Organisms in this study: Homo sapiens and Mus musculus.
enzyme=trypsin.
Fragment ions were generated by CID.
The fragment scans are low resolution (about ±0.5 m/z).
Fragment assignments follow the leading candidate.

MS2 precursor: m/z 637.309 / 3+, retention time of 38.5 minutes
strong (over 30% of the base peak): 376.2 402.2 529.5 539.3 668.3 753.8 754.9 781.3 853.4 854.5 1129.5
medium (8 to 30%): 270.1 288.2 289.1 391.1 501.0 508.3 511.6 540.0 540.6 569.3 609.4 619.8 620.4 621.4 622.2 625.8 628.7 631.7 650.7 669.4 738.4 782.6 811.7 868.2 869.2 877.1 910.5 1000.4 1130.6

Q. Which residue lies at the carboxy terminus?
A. Arginine, R.

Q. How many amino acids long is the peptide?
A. 13 amino acid residues.

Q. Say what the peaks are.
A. [(289.1, "y2"), (402.2, "y3"), (539.3, "y4"), (270.1, "y4²⁺"), (668.3, "y5"), (781.3, "y6"), (391.1, "y6²⁺"), (910.5, "y7"), (529.5, "y8²⁺"), (508.3, "b2"), (738.4, "b4"), (853.4, "b5"), (1000.4, "b6"), (501.0, "b6²⁺"), (1129.5, "b7"), (622.2, "b8²⁺"), (754.9, "b10²⁺"), (811.7, "b11²⁺"), (868.2, "b12²⁺"), (631.7, "prec-H2O³⁺"), (669.4, "y5 13C"), (854.5, "b5 13C"), (1130.6, "b7 13C")]

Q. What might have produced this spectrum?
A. [TMT6plex]-DYETDFELEHINR
ID confidence: 0.99
Could also be: none

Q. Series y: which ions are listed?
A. y2, y3, y4, y5, y6, y7 and y8.

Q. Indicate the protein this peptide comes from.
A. Fibrocystin-L (Pkhd1l1, Q80ZA4, Mus musculus), residues 688 to 700.

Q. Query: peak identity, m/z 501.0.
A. m/z 501.0: b6²⁺, the first 6 residues (DYETDF), charge 2+.